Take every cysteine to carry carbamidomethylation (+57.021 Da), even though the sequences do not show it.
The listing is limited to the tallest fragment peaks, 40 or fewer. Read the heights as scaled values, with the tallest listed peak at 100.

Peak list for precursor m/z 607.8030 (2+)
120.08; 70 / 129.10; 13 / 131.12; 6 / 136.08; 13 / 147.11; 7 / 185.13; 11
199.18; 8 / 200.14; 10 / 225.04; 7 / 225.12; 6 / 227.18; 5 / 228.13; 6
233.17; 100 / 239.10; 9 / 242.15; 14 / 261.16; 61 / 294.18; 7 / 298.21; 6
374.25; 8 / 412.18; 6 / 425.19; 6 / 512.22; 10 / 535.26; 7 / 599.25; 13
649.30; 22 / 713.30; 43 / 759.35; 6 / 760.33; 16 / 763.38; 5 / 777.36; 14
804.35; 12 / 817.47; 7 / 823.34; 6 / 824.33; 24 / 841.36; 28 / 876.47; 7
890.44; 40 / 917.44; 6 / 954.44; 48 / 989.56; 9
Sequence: FLLQNSSMM(ox)K (possible, 55%); FLLQNSSM(ox)MK (possible, 40%)
From protein: Two pore channel protein 2 (TPCN2, Q8NHX9)
Position in protein: 194-203
Protein's organism: Homo sapiens
Annotation, taking the likeliest candidate:
F immonium	120.08
y(1)-H2O	129.10
y(1)	147.11
int. LL-CO	199.18
int. LL	227.18
a(2)	233.17
int. LQ	242.15
b(2)	261.16
b(3)	374.25
y(7)-H2O^2	412.18
y(3)	425.19
y(4)	512.22
y(5)-CH4SO	535.26
y(5)	599.25
y(6)-CH4SO	649.30
y(6)	713.30
y(7)-CH4SO	777.36
y(7)-H2O	823.34
y(7)-NH3	824.33
y(7)	841.36
y(8)-CH4SO	890.44
y(8)	954.44

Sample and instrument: The sample under study is from Homo sapiens. These are HCD spectra.